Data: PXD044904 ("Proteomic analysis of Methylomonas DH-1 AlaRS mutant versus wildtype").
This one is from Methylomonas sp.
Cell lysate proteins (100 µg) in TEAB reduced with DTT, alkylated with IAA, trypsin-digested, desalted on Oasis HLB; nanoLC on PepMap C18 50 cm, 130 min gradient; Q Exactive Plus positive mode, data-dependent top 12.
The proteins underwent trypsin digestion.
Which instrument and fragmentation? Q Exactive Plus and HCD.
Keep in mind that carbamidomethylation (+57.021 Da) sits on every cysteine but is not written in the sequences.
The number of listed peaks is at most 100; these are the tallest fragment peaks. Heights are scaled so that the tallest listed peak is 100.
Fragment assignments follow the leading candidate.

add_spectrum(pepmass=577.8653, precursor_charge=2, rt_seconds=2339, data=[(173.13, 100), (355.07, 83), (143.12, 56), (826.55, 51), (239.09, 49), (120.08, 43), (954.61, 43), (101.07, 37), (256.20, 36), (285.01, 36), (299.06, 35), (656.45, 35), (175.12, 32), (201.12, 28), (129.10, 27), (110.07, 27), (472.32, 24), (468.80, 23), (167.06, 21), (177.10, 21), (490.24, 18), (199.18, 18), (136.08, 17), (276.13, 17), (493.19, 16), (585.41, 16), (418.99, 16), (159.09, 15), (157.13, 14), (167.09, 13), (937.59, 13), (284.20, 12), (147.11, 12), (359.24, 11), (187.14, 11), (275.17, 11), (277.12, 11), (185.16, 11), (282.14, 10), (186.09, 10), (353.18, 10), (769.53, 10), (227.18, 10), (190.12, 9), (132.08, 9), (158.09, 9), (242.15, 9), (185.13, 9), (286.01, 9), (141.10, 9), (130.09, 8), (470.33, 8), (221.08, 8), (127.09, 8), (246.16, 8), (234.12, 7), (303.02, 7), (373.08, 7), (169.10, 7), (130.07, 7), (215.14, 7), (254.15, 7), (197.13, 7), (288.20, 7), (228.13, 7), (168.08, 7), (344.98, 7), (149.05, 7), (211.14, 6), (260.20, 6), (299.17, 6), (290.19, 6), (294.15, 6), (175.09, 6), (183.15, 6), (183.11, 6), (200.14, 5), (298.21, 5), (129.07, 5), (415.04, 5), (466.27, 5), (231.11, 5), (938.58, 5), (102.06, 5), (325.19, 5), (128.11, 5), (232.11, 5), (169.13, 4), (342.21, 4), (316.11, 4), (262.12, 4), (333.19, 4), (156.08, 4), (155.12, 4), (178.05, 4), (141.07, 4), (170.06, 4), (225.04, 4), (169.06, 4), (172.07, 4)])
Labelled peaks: 101.07 Q immonium, 158.09 y1-NH3, 173.13 a2, 175.12 y1, 183.11 b2-H2O, 201.12 b2, 242.15 int(GLA), 246.16 y2, 298.21 int(LAL), 299.17 int(QGL), 342.21 y3-NH3, 359.24 y3, 472.32 y4, 585.41 y5, 656.45 y6, 769.53 y7, 826.55 y8, 937.59 y9-NH3, 954.61 y9
Likeliest peptide: TVQGLALLLAR
Match confidence: 0.99
Modifications: none; Elemental formula: C52H95N15O14; Explained intensity: 31%; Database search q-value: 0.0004; Measured neutral mass: 1153.716 Da; Order taken from the database: T1-V2